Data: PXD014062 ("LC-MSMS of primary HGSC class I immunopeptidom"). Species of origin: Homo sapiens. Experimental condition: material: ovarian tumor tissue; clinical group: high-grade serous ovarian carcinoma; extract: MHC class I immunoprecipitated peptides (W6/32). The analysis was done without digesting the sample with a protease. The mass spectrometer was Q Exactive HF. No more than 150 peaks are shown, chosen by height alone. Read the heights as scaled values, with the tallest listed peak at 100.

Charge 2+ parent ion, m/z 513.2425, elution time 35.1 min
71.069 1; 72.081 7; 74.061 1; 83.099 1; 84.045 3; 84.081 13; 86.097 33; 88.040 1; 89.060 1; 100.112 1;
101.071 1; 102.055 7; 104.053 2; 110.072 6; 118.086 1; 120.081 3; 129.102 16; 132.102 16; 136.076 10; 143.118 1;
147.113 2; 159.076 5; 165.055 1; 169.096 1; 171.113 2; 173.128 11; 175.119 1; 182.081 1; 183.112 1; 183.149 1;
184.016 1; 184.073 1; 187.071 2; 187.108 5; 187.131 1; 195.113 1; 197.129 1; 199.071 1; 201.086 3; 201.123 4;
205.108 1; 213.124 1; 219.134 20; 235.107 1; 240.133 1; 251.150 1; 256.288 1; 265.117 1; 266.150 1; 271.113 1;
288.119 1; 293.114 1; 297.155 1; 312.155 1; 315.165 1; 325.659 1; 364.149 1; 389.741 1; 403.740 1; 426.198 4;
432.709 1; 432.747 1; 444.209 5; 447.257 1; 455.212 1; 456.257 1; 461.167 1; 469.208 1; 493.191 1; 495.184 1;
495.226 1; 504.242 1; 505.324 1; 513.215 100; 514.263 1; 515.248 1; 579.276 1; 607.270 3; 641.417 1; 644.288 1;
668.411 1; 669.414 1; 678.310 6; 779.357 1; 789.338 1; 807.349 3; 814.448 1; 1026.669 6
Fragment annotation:
84.045 → imm. E-18
84.081 → imm. K-17
86.097 → imm. L/I
88.040 → a1
102.055 → imm. E
132.102 → y1
136.076 → imm. Y
159.076 → a2
187.071 → b2
201.086 → internal AE
201.123 → y2-18
219.134 → y2
235.107 → internal YA
265.117 → internal EY-28
288.119 → internal AES
293.114 → internal EY
297.155 → b3-18
315.165 → b3
364.149 → internal EYA
426.198 → b4-18
444.209 → b4
493.191 → internal EYAE
504.242 → prec-18^2
579.276 → a5
607.270 → b5
678.310 → b6
779.357 → a7
789.338 → b7-18
807.349 → b7
Sequence: DAKEYAESI
Assignment confidence: 99%
Competing matches: nothing close
Molecular formula: C44H68N10O18; Mass error: -0.8 ppm; Share of listed intensity explained: 43%; Cleavages seen: 7 of 8; From protein: Ras-related protein Rab-31 (RAB31, Q13636); Protein positions: 133-141; Neutral mass: 1024.470 Da; Order taken from the database: D1-A2